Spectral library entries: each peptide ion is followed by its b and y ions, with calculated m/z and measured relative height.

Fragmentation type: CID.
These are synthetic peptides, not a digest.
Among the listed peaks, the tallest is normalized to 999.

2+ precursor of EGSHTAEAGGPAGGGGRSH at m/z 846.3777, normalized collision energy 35
ion 243.109: 20 [y2]
ion 399.210: 46 [y3]
ion 411.162: 131 [b4]
ion 456.231: 76 [y4]
ion 512.210: 132 [b5]
ion 513.253: 84 [y5]
ion 555.258: 16 [y13²⁺]
ion 570.274: 167 [y6]
ion 583.247: 135 [b6]
ion 590.255: 8 [b14²⁺]
ion 590.776: 8 [y14²⁺]
ion 627.296: 405 [y7]
ion 698.333: 43 [y8]
ion 709.830: 262 [y16²⁺]
ion 712.290: 266 [b7]
ion 768.843: 716 [b18²⁺]
ion 781.856: 504 [y18²⁺]
ion 783.327: 378 [b8]
ion 795.386: 429 [y9]
ion 840.348: 15 [b9]
ion 852.407: 141 [y10]
ion 897.370: 139 [b10]
ion 909.429: 849 [y11]
ion 980.466: 999 [y12]
ion 994.422: 19 [b11]
ion 1065.460: 242 [b12]
ion 1109.508: 579 [y13]
ion 1122.481: 88 [b13]
ion 1179.503: 32 [b14]
ion 1180.545: 442 [y14]
ion 1236.524: 66 [b15]
ion 1281.593: 315 [y15]
ion 1293.545: 15 [b16]
ion 1418.652: 13 [y16]
ion 1449.646: 76 [b17]

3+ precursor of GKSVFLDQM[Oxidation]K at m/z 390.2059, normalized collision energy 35
ion 137.081: 16 [b3²⁺]
ion 147.113: 188 [y1]
ion 186.124: 55 [b2]
ion 260.150: 24 [b5²⁺]
ion 269.121: 20 [y4²⁺]
ion 273.156: 10 [b3]
ion 294.148: 71 [y2]
ion 325.663: 61 [y5²⁺]
ion 372.224: 999 [b4]
ion 374.205: 544 [b7²⁺]
ion 399.197: 14 [y6²⁺]
ion 422.207: 26 [y3]
ion 438.235: 37 [b8²⁺]
ion 492.247: 159 [y8²⁺]
ion 519.293: 54 [b5]
ion 537.234: 30 [y4]
ion 556.294: 130 [y9²⁺]
ion 632.377: 250 [b6]
ion 650.318: 52 [y5]
ion 747.404: 4 [b7]
ion 896.455: 2 [y7]
ion 983.487: 1 [y8]

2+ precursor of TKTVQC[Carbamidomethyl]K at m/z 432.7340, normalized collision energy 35
ion 147.113: 17 [y1]
ion 230.150: 335 [b2]
ion 307.143: 100 [y2]
ion 318.163: 28 [y5²⁺]
ion 331.198: 18 [b3]
ion 359.681: 13 [b6²⁺]
ion 382.210: 89 [y6²⁺]
ion 534.270: 162 [y4]
ion 558.325: 41 [b5]
ion 635.318: 999 [y5]
ion 718.355: 15 [b6]

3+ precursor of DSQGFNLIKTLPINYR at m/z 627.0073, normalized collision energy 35
ion 203.066: 1 [b2]
ion 283.158: 1 [y4²⁺]
ion 331.685: 91 [y5²⁺]
ion 338.182: 2 [y2]
ion 388.146: 5 [b4]
ion 388.227: 5 [y6²⁺]
ion 452.225: 15 [y3]
ion 502.264: 16 [b9²⁺]
ion 502.798: 16 [y8²⁺]
ion 535.215: 12 [b5]
ion 552.788: 116 [b10²⁺]
ion 565.309: 17 [y4]
ion 609.330: 622 [b11²⁺]
ion 615.882: 17 [y10²⁺]
ion 649.258: 2 [b6]
ion 657.856: 7 [b12²⁺]
ion 662.362: 999 [y5]
ion 672.904: 7 [y11²⁺]
ion 714.398: 6 [b13²⁺]
ion 746.438: 10 [y12²⁺]
ion 762.342: 6 [b7]
ion 771.420: 4 [b14²⁺]
ion 774.948: 68 [y13²⁺]
ion 775.446: 68 [y6]
ion 838.978: 33 [y14²⁺]
ion 852.951: 2 [b15²⁺]
ion 875.426: 16 [b8]
ion 876.494: 19 [y7]
ion 882.494: 4 [y15²⁺]
ion 1003.521: 3 [b9]
ion 1004.589: 2 [y8]
ion 1104.568: 29 [b10]
ion 1217.652: 28 [b11]

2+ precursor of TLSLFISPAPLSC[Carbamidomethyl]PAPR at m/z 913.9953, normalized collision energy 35
ion 272.172: 12 [y2]
ion 302.171: 3 [b3]
ion 415.255: 11 [b4]
ion 440.262: 56 [y4]
ion 449.234: 12 [y8²⁺]
ion 484.753: 2 [y9²⁺]
ion 562.324: 56 [b5]
ion 576.795: 11 [y11²⁺]
ion 600.292: 58 [y5]
ion 633.337: 8 [y12²⁺]
ion 675.408: 136 [b6]
ion 687.324: 56 [y6]
ion 706.871: 37 [y13²⁺]
ion 762.440: 128 [b7]
ion 763.413: 41 [y14²⁺]
ion 800.408: 12 [y7]
ion 806.929: 57 [y15²⁺]
ion 859.492: 14 [b8]
ion 897.461: 222 [y8]
ion 930.529: 51 [b9]
ion 968.498: 41 [y9]
ion 1027.582: 5 [b10]
ion 1065.551: 924 [y10]
ion 1140.666: 44 [b11]
ion 1152.583: 999 [y11]
ion 1227.698: 20 [b12]
ion 1265.667: 217 [y12]
ion 1387.729: 52 [b13]
ion 1412.735: 72 [y13]
ion 1525.820: 1 [y14]
ion 1555.819: 38 [b15]

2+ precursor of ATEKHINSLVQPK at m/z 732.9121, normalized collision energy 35
ion 244.166: 172 [y2]
ion 302.135: 35 [b3]
ion 336.208: 11 [y6²⁺]
ion 340.690: 4 [b6²⁺]
ion 372.224: 67 [y3]
ion 393.229: 16 [y7²⁺]
ion 397.711: 32 [b7²⁺]
ion 430.230: 42 [b4]
ion 441.227: 27 [b8²⁺]
ion 449.771: 23 [y8²⁺]
ion 471.293: 72 [y4]
ion 497.769: 50 [b9²⁺]
ion 518.301: 180 [y9²⁺]
ion 547.304: 60 [b10²⁺]
ion 567.289: 25 [b5]
ion 582.348: 237 [y10²⁺]
ion 584.377: 77 [y5]
ion 611.333: 101 [b11²⁺]
ion 646.870: 100 [y11²⁺]
ion 659.859: 48 [b12²⁺]
ion 671.409: 91 [y6]
ion 680.373: 189 [b6]
ion 697.394: 102 [y12²⁺]
ion 785.452: 331 [y7]
ion 794.416: 28 [b7]
ion 881.448: 36 [b8]
ion 898.536: 482 [y8]
ion 994.532: 44 [b9]
ion 1035.595: 999 [y9]
ion 1093.600: 290 [b10]
ion 1163.690: 24 [y10]
ion 1221.659: 671 [b11]
ion 1292.732: 6 [y11]
ion 1318.711: 17 [b12]

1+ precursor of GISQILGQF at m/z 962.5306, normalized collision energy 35
ion 294.145: 18 [y2]
ion 351.166: 26 [y3]
ion 386.203: 36 [b4]
ion 464.250: 145 [y4]
ion 499.287: 224 [b5]
ion 577.334: 192 [y5]
ion 612.372: 413 [b6]
ion 669.393: 236 [b7]
ion 705.393: 66 [y6]
ion 792.425: 168 [y7]
ion 797.452: 999 [b8]

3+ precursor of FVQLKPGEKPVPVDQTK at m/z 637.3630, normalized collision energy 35
ion 246.127: 6 [y4²⁺]
ion 247.144: 126 [b2]
ion 248.160: 27 [y2]
ion 344.187: 56 [y6²⁺]
ion 357.221: 15 [b6²⁺]
ion 375.203: 260 [b3]
ion 376.219: 98 [y3]
ion 442.248: 128 [y8²⁺]
ion 450.253: 6 [b8²⁺]
ion 488.287: 131 [b4]
ion 491.246: 40 [y4]
ion 506.295: 78 [y9²⁺]
ion 562.827: 19 [b10²⁺]
ion 590.314: 28 [y5]
ion 599.327: 26 [y11²⁺]
ion 612.361: 102 [b11²⁺]
ion 616.382: 50 [b5]
ion 647.854: 215 [y12²⁺]
ion 660.887: 11 [b12²⁺]
ion 687.367: 999 [y6]
ion 710.422: 7 [b13²⁺]
ion 711.901: 229 [y13²⁺]
ion 713.434: 43 [b6]
ion 768.443: 393 [y14²⁺]
ion 770.456: 12 [b7]
ion 786.436: 60 [y7]
ion 832.473: 531 [y15²⁺]
ion 882.007: 57 [y16²⁺]
ion 882.488: 57 [b16²⁺]
ion 883.488: 563 [y8]
ion 899.499: 82 [b8]
ion 1011.583: 22 [y9]
ion 1027.594: 238 [b9]
ion 1140.626: 1 [y10]
ion 1197.647: 8 [y11]
ion 1223.715: 26 [b11]
ion 1294.700: 27 [y12]
ion 1422.795: 1 [y13]